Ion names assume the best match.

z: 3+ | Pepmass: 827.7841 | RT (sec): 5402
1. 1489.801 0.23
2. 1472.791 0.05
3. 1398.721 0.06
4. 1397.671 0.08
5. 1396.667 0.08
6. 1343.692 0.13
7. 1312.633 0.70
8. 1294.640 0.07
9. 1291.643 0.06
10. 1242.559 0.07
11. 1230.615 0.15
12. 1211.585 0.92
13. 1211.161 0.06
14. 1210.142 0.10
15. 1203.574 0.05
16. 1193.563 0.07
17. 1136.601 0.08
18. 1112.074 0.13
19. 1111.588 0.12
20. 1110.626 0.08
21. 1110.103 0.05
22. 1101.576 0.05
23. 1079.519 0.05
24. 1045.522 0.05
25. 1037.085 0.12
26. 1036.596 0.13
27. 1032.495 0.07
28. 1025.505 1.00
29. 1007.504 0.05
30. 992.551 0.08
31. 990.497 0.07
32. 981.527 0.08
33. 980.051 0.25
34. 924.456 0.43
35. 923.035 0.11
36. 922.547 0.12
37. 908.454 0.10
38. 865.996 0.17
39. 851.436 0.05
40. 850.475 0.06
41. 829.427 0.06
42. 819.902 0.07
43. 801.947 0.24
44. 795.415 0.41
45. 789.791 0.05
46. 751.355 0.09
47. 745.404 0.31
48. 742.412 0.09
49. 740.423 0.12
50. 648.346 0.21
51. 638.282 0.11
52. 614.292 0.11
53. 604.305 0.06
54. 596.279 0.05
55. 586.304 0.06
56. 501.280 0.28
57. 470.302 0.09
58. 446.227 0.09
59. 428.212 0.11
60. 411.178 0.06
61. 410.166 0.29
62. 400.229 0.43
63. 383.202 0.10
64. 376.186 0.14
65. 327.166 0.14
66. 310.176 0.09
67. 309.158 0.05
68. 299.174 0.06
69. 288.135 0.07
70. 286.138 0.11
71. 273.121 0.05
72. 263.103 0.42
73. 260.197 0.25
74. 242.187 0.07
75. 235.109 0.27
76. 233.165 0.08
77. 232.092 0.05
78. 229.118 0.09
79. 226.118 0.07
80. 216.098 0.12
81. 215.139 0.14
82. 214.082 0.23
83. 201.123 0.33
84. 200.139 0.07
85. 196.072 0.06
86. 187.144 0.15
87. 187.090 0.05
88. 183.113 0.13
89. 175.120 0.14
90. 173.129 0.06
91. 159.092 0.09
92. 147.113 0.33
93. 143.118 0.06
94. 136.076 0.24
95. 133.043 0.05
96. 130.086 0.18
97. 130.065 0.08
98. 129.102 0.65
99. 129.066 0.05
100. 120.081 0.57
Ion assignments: immonium F = 120.081 | y1-H2O = 129.102 | y1-NH3 = 130.086 | immonium Y = 136.076 | y1 = 147.113 | a2 = 235.109 | y2-H2O = 242.187 | y2 = 260.197 | b2 = 263.103 | internal-FID = 376.186 | b3 = 410.166 | internal-GEQL = 428.212 | b5 = 638.282 | y19+++ = 740.423 | y13++ = 745.404 | y14++ = 801.947 | y15++ = 865.996 | y16++ = 922.547 | y17++ = 980.051 | b8 = 992.551 | y18++ = 1036.596 | b19++ = 1111.588 | y13-NH3 = 1472.791 | y13 = 1489.801
Putative IDs:
- DFFIDLKLPYSAVRGEQLEIK: 99%
PTMs: none
Elemental formula: C116H181N27O33
Intensity explained: 35%
Bond coverage: 9 of 20
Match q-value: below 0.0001
Source protein: Complement component c3-1 (C3, F8R8R0)
Order not fixed by the main ion series: D1-F2, P9-E19

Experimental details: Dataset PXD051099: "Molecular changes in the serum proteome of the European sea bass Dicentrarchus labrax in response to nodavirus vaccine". Sample source (organism): Dicentrarchus labrax. Sample conditions: material: blood serum. Protein digestion was performed with trypsin. Instrument = Orbitrap Exploris 480.